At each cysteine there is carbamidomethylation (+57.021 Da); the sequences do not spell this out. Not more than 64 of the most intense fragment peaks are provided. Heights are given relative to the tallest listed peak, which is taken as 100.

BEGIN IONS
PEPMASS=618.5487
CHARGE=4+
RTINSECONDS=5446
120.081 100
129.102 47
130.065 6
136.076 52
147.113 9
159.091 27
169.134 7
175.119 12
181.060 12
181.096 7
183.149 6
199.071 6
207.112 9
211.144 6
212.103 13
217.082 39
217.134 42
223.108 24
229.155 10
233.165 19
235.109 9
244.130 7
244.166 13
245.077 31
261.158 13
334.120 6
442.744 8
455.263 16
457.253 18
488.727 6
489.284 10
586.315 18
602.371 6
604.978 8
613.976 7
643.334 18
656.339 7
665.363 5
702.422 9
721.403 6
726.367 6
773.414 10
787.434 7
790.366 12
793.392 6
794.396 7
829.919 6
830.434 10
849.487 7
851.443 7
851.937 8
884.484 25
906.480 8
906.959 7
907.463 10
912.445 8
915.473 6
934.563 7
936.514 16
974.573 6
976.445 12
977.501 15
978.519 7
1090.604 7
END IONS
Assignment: DEFSYQEMITHLALNSHPNPK
Probability correct: 0.99
Modifications: none
Share of listed intensity explained: 42%
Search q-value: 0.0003
Neutral mass: 2470.166 Da
Residues the ladder does not order: D1-E2, F3-Y5, E7-M8, I9-H11, L12-A13, N15-H17, P18-N19
Marked peaks: 147.11 [y1]; 244.17 [y2]; 455.26 [y4]; 793.39 [y7]; 906.48 [y8]; 1090.60 [y10]; 721.40 [y13^2+]; 851.44 [y15^2+]; 915.47 [y16^2+]; 245.08 [b2]; 129.10 [y1-H2O]; 656.34 [y12-NH3^2+]; 906.96 [y16-NH3^2+]; 217.08 [a2]; 120.08 [immonium F]; 136.08 [immonium Y]; 851.94 [y15^2+ isotope]; 907.46 [y16-NH3^2+ isotope]

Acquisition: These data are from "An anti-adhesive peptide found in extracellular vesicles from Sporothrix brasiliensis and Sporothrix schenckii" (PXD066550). The biological source of the sample is Sporothrix sp. Enzyme: trypsin. Acquired on Orbitrap Exploris 480 with HCD.